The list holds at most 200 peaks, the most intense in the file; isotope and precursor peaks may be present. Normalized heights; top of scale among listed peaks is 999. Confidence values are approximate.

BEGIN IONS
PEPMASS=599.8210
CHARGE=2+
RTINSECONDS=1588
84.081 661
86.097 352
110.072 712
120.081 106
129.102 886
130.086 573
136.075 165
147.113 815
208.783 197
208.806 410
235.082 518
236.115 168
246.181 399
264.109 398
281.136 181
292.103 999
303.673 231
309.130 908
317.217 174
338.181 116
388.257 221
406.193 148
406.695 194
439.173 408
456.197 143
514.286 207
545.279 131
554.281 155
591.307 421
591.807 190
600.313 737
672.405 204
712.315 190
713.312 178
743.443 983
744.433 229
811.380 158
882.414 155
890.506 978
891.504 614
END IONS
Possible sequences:
* [+57.0215]-NHFAGQVAAVK (prob. 0.65)
* NH[+57.0215]FAGQVAAVK (prob. 0.20)
The fragments leave the site open.
Precursor neutral mass: 1197.627 Da
Identified fragments, assuming the first: 84.081: imm(K-NH3) | 110.072: imm(H) | 120.081: imm(F) | 129.102: y1-H2O | 130.086: y1-NH3 | 147.113: y1 | 246.181: y2 | 281.136: a2 | 292.103: b2-NH3 | 309.130: b2 | 317.217: y3 | 388.257: y4 | 406.193: b7^2 | 439.173: b3-NH3 | 456.197: b3 | 514.286: y10^2 | 591.307: precursor-NH3^2 | 591.807: precursor-NH3^2 isotope | 672.405: y7 | 712.315: b6 | 713.312: b6 isotope | 743.443: y8 | 811.380: b7 | 882.414: b8 | 890.506: y9 | 891.504: y9 isotope

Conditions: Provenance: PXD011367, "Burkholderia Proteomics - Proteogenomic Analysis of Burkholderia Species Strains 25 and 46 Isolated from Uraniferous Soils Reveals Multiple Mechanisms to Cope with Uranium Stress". The analysed material came from Burkholderia sp. H5.7(2011). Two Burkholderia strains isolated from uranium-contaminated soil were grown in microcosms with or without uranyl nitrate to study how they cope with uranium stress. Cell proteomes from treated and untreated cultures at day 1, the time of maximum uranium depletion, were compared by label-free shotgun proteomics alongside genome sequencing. Sample conditions: strain: SRS-46; genome: SAMN08567954; material: cells; treatment: untreated (no uranium); dose: 0 µM uranium; time: 1 day; medium: 4 M medium with 0.04% yeast extract. Protein digestion was performed with trypsin. Analysis was carried out on Q Exactive.